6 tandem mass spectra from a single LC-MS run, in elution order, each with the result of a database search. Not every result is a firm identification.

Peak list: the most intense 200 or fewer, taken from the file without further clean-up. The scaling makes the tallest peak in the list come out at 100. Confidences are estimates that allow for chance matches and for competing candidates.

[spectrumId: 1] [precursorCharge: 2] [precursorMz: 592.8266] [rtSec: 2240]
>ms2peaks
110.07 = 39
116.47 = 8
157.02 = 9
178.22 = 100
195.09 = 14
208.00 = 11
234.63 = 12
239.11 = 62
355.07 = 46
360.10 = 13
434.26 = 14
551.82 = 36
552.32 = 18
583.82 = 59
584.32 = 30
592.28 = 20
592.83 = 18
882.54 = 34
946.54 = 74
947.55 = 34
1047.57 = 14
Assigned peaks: y7+ 946.54, y8+ 1047.57, b2+ 239.11, y7-CH4SO+ 882.54, parent-H2O++ 583.82, imm. H 110.07, parent-H2O++ iso1 584.32, y7+ iso1 947.55
First choice: HTPLSK[+114.0429]LM[+15.9949]K (prob. 60%); else HTPLSKLM[+15.9949]K[+114.0429] (prob. 30%)
The doubt is over which residue is modified.

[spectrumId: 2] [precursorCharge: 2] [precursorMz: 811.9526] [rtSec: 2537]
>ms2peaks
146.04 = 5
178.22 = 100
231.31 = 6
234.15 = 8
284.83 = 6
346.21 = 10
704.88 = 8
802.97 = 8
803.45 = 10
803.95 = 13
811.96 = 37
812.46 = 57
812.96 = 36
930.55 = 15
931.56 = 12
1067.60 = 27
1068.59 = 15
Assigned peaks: y2+ 234.15, y8+ 930.55, y9+ 1067.60, y12++ 704.88, parent-NH3++ 803.45, parent++ 811.96, parent-NH3++ iso1 803.95, parent++ iso1 812.46, parent++ iso2 812.96, y8+ iso1 931.56, y9+ iso1 1068.59
First choice: ITNQVHGLK[+114.0429]GLNSK (prob. 90%)
Formula: C69H119N23O22 | Monoisotopic mass: 1621.8900 Da | Order not shown by the fragments: I1-T2, N3-V5, G7-N12, S13-K14

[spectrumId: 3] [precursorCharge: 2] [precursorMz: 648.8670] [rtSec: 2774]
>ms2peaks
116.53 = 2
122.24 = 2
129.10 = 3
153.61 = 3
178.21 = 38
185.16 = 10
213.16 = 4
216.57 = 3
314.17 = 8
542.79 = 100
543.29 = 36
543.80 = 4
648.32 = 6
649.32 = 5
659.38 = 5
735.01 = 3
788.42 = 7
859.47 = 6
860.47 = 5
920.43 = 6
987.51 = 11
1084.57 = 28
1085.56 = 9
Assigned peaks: y4+ 659.38, y5+ 788.42, y6+ 859.47, y8+ 987.51, y9+ 1084.57, y9++ 542.79, b2+ 213.16, a2+ 185.16, y9++ iso1 543.29, y9++ iso2 543.80, y6+ iso1 860.47, y9+ iso1 1085.56
First choice: VIPGAAEK[+114.0429]IER (prob. 99%)
Formula: C56H97N17O18 | Monoisotopic mass: 1295.7197 Da | Order not shown by the fragments: V1-I2, G4-A5, K8-R11

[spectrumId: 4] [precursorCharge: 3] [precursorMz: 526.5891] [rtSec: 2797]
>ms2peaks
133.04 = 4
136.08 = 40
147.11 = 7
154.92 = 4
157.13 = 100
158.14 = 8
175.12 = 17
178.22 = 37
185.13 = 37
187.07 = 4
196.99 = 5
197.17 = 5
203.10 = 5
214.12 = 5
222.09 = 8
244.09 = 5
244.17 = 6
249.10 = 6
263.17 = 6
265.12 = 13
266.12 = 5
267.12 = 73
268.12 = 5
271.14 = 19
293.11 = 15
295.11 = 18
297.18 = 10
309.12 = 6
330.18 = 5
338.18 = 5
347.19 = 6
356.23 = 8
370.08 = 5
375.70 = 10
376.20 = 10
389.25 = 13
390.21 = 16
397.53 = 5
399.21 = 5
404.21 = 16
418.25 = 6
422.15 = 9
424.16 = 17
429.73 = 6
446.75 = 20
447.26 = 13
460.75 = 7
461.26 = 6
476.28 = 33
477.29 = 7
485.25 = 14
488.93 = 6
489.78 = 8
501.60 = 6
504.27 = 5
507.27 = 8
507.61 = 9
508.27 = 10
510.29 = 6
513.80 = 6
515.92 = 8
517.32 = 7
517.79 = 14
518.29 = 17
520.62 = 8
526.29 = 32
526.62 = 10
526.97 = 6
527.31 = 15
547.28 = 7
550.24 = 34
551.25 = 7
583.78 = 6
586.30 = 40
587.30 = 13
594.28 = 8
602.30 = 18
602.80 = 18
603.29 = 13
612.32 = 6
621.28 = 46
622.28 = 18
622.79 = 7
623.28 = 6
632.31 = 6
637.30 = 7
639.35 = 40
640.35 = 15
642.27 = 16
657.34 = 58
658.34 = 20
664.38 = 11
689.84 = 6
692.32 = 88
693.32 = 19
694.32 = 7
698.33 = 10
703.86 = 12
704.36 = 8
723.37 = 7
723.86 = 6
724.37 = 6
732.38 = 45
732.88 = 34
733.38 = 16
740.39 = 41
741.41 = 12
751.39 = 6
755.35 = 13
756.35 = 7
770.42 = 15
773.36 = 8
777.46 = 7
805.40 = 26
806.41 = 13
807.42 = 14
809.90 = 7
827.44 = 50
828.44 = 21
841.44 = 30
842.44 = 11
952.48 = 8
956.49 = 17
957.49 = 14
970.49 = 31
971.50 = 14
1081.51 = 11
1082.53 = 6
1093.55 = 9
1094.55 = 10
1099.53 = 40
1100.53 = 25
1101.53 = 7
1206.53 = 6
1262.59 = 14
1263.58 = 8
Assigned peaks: y1+ 147.11, y2+ 389.25, y3+ 476.28, y4+ 639.35, y5+ 740.39, y6+ 841.44, y7+ 970.49, y8+ 1099.53, y9+ 1262.59, b2+ 185.13, y5-NH3+ 723.37, y7-H2O+ 952.48, y8-H2O+ 1081.51, y9-H2O++ 622.79, a2+ 157.13, internal-YEE 422.15, internal-MYE 424.16, internal-TYSK[+114.0429] 594.28, imm. Y 136.08, a2+ iso1 158.14, y3+ iso1 477.29, y4+ iso1 640.35, y6+ iso1 842.44, y7+ iso1 971.50, y8+ iso1 1100.53
First choice: AIMYEETTYSK[+114.0429]K (prob. 95%)
Formula: C69H108N16O24S | Monoisotopic mass: 1576.7443 Da | Order not shown by the fragments: A1-I2

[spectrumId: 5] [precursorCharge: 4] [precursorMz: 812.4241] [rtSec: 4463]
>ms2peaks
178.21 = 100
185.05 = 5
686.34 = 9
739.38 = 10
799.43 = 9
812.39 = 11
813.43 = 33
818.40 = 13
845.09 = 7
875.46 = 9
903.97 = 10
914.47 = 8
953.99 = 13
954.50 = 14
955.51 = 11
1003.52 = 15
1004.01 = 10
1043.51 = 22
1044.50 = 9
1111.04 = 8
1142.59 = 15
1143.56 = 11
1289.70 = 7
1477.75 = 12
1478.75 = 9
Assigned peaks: y11+ 1477.75, y11++ 739.38, y15++ 953.99, y16++ 1003.52, b6+ 686.34, b7+ 799.43, b8+ 914.47, b9+ 1043.51, y15++ iso1 954.50, y11+ iso1 1478.75
First choice: RIEESAIDEVVVTNTIPHEVQK[+114.0429]LQC[+57.0215]PK (prob. 85%)
Formula: C139H232N40O47S | Monoisotopic mass: 3245.6714 Da | Order not shown by the fragments: R1-A6, T13-I16, P17-K27

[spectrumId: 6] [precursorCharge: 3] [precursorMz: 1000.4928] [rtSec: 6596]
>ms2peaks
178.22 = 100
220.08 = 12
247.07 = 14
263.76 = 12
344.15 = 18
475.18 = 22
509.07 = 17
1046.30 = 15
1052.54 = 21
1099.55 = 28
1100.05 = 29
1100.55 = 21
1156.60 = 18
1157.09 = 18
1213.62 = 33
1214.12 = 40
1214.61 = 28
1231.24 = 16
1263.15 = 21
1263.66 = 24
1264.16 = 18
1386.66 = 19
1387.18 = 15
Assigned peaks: y9+ 1052.54, y18++ 1099.55, y20++ 1213.62, y21++ 1263.15, b3+ 344.15, b4+ 475.18, y18++ iso1 1100.05, y18++ iso2 1100.55, y20++ iso1 1214.12, y20++ iso2 1214.61, y21++ iso1 1263.66, y21++ iso2 1264.16
First choice: EVDMVDITEDFLVQAK[+114.0429]TYLGEEGKR (prob. 60%)

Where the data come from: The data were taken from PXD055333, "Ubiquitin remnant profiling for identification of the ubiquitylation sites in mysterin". The specimen is from Homo sapiens. Recorded for this sample: strain: HEK293T; material: cells; genotype: mysterin wild type overexpression; extract: K-ε-GG ubiquitin remnant peptide enrichment. Digestion enzyme: trypsin. For these measurements the instrument was Orbitrap Fusion Lumos and fragmentation was done by HCD.